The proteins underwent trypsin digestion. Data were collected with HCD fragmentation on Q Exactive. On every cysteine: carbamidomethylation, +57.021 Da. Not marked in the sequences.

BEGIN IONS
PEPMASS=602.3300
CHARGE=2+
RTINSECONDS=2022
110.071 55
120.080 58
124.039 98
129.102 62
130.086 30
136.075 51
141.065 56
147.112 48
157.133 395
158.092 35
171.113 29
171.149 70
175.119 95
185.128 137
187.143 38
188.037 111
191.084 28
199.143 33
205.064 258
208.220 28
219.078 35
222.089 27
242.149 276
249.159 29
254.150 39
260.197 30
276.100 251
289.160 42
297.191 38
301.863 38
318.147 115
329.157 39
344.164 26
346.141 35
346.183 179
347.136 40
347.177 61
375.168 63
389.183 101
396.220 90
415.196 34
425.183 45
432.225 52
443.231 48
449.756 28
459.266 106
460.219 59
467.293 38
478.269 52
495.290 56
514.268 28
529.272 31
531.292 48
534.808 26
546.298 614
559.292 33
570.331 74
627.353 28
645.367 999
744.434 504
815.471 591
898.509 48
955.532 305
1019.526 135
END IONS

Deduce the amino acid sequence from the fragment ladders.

The precursor at m/z 602.3300, charge 2+, has a neutral mass of 1202.645 Da.

From the C-terminus, the y series, with water plus one proton (19.018) as its origin:
y1 175.119: +156.101 = R
y ion 289.160: +114.041 = possibly N, or G + G
y ion 346.183: +57.023 = G
y ion 459.266: +113.083 = L/I
y ion 546.298: +87.032 = S
y ion 645.367: +99.069 = V
y ion 744.434: +99.067 = V
y ion 815.471: +71.037 = A
y ion 1019.526: +204.055 = a gap, perhaps G + M(+15.99)
Delta mass, final y ion to intact peptide (MH+): 184.13 = a gap, perhaps A + L/I

b series, N-terminal end first, starting from the mass of a proton (1.007):
b2 185.128: +184.121 = a gap, perhaps A + L/I
b3 242.149: +57.021 = G
b4 389.183: +147.034 = M(+15.99)
b5 460.219: +71.036 = A
b6 559.292: +99.073 = V

Combined: [gap 184.121]GM[Oxidation]AVVSLG[gap 114.041]R. These steps give only the mass of each gap. I and L are not distinguished.

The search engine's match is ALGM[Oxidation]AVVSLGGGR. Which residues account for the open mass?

Gap 184.121 -> AL (184.121)
Gap 114.041 -> GG (114.043)
Peptide mass: 1202.644 Da (calculated).

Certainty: very strong, 99%
Assigned peaks:
157.133 → a2
158.092 → y1-NH3
171.113 → int(LG)
171.149 → int(VV-CO)
175.119 → y1
185.128 → b2
191.084 → int(M[Oxidation]A-CO)
199.143 → int(VV)
205.064 → int(GM[Oxidation])
219.078 → int(M[Oxidation]A)
242.149 → b3
276.100 → int(GM[Oxidation]A)
289.160 → y3
318.147 → int(LGM[Oxidation])
329.157 → y4-NH3
346.183 → y4
375.168 → int(GM[Oxidation]AV)
389.183 → b4
396.220 → b5-CH4SO
432.225 → a5
459.266 → y5
460.219 → b5
495.290 → b6-CH4SO
529.272 → y6-NH3
531.292 → a6
546.298 → y6
559.292 → b6
570.331 → prec-CH4SO^2
627.353 → y7-H2O
645.367 → y7
744.434 → y8
815.471 → y9
898.509 → y10-CH4SO
955.532 → y11-CH4SO
1019.526 → y11